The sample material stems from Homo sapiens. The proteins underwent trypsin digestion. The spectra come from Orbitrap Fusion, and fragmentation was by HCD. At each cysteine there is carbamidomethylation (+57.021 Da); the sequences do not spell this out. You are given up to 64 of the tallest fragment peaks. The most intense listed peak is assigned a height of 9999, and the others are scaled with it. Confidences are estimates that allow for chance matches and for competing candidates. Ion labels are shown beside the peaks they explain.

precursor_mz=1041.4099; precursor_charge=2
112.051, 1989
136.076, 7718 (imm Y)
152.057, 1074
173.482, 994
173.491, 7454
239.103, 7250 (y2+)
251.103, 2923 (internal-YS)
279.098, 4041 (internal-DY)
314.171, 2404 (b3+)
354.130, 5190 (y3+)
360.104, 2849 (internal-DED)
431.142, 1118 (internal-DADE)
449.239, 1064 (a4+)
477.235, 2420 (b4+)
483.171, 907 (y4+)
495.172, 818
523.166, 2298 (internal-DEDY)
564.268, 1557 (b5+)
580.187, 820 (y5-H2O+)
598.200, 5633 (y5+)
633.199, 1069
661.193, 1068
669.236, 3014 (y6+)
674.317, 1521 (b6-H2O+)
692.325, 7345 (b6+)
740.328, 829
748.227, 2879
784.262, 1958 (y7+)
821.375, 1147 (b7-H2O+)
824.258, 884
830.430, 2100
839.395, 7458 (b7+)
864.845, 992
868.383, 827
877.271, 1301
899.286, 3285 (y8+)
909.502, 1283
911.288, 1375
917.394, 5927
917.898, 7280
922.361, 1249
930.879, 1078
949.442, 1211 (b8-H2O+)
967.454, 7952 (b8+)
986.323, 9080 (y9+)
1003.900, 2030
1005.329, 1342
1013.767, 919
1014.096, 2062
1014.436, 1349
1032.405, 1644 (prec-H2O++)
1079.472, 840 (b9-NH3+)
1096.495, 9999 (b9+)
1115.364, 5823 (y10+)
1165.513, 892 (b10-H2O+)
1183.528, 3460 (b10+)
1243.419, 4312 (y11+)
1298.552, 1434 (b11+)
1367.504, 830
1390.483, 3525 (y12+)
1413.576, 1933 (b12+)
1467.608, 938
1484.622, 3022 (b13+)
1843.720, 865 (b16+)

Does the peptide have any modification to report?
No modifications to list.

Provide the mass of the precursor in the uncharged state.
2080.805 Da. Working: subtract the proton mass 1.00728 from the m/z, then multiply by 2.

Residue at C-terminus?
The residue is glycine (G).

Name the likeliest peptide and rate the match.
VVDYSQFQESDDADEDYG
Probability correct: 99%
Other possibilities: none

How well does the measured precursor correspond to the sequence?
The theoretical value, m/z 1041.4084, yields a relative error of +1.5 ppm.

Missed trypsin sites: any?
No site was missed.

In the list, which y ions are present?
y2, y3, y4, y5, y6, y7, y8, y9, y10, y11 and y12.

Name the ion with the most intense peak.
m/z 1096.495 = b9+; the first 9 residues (VVDYSQFQE), charge 1+.